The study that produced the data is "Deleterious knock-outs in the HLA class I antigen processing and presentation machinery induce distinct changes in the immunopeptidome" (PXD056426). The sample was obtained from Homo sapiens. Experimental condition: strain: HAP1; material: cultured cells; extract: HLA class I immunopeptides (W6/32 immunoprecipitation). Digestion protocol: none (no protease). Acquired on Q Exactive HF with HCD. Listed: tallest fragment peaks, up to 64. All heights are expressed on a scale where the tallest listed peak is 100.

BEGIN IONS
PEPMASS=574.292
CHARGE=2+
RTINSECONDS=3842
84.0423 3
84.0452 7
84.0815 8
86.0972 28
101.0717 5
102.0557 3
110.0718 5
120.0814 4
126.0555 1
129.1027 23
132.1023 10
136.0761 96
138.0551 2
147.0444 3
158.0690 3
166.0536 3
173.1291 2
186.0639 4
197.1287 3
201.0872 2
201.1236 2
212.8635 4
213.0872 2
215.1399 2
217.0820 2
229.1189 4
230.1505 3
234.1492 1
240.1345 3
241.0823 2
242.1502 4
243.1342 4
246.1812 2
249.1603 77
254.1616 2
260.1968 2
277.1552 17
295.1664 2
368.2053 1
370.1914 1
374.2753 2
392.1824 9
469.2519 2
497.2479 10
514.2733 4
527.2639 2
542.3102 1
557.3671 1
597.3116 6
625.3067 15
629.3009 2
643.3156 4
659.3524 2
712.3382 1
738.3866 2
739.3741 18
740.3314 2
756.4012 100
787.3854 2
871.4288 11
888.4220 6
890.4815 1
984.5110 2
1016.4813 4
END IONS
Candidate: YLDPRNEQI
Confidence: 0.99
Formula: C50H78N14O17
Calculated monoisotopic mass: 1146.5669 Da
Share of listed intensity explained: 79%
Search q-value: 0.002
Protein's organism: Homo sapiens
What each peak is: y1+ +I at 132.1023, y5+ at 659.3524, y6+ +P at 756.4012, y7+ +D at 871.4288, y8+ +L at 984.5110, b2+ +YL at 277.1552, b3+ +D at 392.1824, b7+ at 888.4220, b8+ +Q at 1016.4813, y2-H2O+ at 242.1502, y2-NH3+ at 243.1342, y6-H2O+ at 738.3866, y6-NH3+ at 739.3741, y6-NH3++ at 370.1914, a2+ at 249.1603, int LD-CO at 201.1236, int DP at 213.0872, int LD at 229.1189, int PR at 254.1616, int PRN at 368.2053, int PRNE at 497.2479, int PRNEQ at 625.3067, imm E-H2O at 84.0452, imm L/I at 86.0972, imm Q at 101.0717, imm E at 102.0557, imm Y at 136.0761